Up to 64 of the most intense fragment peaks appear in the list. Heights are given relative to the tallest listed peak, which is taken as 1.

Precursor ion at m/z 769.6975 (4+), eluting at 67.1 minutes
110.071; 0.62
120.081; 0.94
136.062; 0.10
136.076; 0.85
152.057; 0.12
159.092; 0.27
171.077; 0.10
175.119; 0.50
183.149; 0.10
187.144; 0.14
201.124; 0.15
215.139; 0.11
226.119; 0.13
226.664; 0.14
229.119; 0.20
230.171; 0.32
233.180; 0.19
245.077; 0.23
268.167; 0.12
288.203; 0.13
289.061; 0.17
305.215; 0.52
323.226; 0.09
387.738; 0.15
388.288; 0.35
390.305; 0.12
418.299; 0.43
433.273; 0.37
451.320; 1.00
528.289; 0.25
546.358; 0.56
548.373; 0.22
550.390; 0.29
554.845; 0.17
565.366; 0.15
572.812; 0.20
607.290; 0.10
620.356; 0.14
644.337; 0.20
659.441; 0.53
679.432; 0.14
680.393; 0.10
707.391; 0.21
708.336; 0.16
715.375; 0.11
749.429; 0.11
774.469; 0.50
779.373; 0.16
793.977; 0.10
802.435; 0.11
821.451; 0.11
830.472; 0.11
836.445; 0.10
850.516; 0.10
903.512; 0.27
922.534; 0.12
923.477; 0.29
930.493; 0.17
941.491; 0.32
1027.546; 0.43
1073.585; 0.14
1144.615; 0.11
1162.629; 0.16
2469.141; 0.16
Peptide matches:
1) [TMTpro]-QLLDETSAITLTSTWK[TMTpro]EVK[TMTpro] (confident)
Matched intensity: 32%; Organism: Homo sapiens
Fragment ions:
y(1): 451.32
y(2): 550.39
y(3): 679.43
y(8)^2+: 793.98
y(9)^2+: 850.52
b(1): 433.27
b(2): 546.36
b(3): 659.44
b(4): 774.47
b(5): 903.51
b(8): 1162.63
b(7)-H2O: 1073.59
b(8)-H2O: 1144.62
imm(W): 159.09
tag ion: 305.22

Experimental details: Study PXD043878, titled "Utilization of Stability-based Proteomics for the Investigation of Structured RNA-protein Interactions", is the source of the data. The sample under study is from Homo sapiens. Recorded for this sample: strain: LNCaP; material: nuclear lysate. Cleaved with trypsin. Instrument: Orbitrap Exploris 480 (fragmentation by HCD).